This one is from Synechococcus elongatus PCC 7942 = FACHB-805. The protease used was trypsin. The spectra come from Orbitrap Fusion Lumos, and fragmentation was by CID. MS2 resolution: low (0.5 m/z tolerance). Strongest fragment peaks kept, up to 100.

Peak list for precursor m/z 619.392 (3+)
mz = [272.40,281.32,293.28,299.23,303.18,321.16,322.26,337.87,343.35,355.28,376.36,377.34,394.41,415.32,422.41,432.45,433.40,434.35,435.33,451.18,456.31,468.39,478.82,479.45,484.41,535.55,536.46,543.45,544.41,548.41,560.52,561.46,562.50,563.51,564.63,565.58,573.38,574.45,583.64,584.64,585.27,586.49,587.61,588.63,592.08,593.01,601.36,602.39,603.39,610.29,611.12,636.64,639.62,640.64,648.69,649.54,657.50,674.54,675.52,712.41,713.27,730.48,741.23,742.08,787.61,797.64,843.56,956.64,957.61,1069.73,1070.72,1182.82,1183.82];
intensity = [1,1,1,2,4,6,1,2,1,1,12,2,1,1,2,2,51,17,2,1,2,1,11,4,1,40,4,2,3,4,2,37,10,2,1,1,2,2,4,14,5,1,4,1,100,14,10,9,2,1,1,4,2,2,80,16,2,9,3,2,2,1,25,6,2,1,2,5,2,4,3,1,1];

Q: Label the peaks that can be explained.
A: 376.36: y1, 433.40: y2, 561.46: y3, 674.54: y4, 787.61: y5, 843.56: b6, 422.41: b6^2, 956.64: b7, 478.82: b7^2, 1069.73: b8, 535.55: b8^2, 1182.82: b9, 592.08: b9^2, 648.69: b10^2, 741.23: b12^2, 543.45: y3-H2O, 544.41: y3-NH3, 377.34: y1 13C, 434.35: y2 13C, 562.50: y3 13C, 675.52: y4 13C, 957.61: b7 13C, 1070.72: b8 13C, 1183.82: b9 13C

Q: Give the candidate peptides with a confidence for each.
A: (+229.16)-IDASNLILLLQGK(+229.16)
ID confidence: near certain
Also possible: none close

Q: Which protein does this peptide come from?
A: ANL02 (Synpcc7942_B2656, Q8KUX3), residues 121 to 133.

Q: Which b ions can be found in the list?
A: b6, b7, b8, b9, b10 and b12.

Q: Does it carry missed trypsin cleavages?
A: There are none.